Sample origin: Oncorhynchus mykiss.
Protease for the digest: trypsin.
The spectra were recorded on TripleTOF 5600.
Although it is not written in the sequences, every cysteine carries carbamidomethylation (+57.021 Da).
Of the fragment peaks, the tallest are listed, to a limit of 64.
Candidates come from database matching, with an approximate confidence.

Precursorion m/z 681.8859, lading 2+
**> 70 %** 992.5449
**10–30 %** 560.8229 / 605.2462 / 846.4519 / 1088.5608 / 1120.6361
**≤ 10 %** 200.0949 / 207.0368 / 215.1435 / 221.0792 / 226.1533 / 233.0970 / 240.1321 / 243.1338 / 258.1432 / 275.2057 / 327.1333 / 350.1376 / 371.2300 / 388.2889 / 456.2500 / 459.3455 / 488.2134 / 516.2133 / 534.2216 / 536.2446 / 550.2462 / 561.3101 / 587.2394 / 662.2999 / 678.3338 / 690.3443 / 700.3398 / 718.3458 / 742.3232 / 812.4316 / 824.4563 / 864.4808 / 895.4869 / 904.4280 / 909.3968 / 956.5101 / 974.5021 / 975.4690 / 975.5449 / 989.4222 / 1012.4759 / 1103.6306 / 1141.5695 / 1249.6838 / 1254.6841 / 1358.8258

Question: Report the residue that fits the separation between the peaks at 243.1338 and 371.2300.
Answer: The residue matching the gap of 128.0962 is lysine (K), residue mass 128.0950.

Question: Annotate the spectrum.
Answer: 226.15 internal-KP, 240.13 internal-EK-H2O, 243.13 b2, 258.14 internal-EK, 275.21 y2, 371.23 b3, 388.29 y3, 534.22 internal-PASYD, 560.82 y10++, 824.46 y7, 895.49 y8, 904.43 b8, 975.47 b9, 992.54 y9, 1088.56 b10, 1103.63 y10-NH3, 1120.64 y10, 1249.68 y11

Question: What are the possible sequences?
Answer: {"LEKPASYDAIKK": "99%"}

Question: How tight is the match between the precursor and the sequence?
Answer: Theoretical m/z = 681.8850, thus error = +1.3 ppm.

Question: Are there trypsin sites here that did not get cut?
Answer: Cleavage did not occur after K11; the total is 1.

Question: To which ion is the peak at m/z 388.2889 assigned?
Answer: mz=388.2889; ion=y3; description=the last 3 residues (IKK), charge 1+